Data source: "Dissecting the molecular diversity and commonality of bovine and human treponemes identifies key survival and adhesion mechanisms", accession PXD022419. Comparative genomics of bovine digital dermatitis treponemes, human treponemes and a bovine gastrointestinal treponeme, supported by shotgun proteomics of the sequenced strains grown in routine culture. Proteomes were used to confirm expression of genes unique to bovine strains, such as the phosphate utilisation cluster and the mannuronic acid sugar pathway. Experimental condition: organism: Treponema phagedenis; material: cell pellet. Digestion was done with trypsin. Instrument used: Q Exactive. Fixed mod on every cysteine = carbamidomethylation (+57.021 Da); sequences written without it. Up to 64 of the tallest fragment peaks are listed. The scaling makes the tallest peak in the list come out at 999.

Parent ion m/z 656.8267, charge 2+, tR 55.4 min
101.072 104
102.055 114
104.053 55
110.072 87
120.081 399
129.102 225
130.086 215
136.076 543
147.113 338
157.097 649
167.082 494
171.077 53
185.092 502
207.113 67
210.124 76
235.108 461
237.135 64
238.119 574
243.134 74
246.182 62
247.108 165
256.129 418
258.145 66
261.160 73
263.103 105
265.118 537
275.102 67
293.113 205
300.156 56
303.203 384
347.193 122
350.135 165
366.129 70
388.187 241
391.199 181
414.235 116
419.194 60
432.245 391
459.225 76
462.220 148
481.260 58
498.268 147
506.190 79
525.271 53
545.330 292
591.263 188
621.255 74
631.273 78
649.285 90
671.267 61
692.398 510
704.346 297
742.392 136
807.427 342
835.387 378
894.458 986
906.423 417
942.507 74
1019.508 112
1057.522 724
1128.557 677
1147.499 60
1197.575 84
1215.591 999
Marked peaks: y(1) 147.113, y(2) 246.182, y(3) 303.203, y(4) 432.245, y(5) 545.330, y(6) 692.398, y(7) 807.427, y(8) 894.458, y(9) 1057.522, y(10) 1128.557, y(11) 1215.591, b(2) 185.092, b(3) 256.129, b(4) 419.194, b(6) 621.255, y(1)-H2O 129.102, y(1)-NH3 130.086, y(4)-H2O 414.235, y(11)-H2O 1197.575, b(2)-H2O 167.082, b(3)-H2O 238.119, a(2) 157.097, a(4) 391.199, internal AY-CO 207.113, internal AY 235.108, internal LE 243.134, internal FL 261.160, internal DF 263.103, internal LEG 300.156, internal SDF 350.135, internal YSD 366.129, Imm-E 102.055, Imm-F 120.081, Imm-Y 136.076
Proposed sequence: PSAYSDFLEGVK [near certain, 99%]
Mods: none
Chemical formula: C60H89N13O20
Mass error: +3.2 ppm
Explained intensity: 73%
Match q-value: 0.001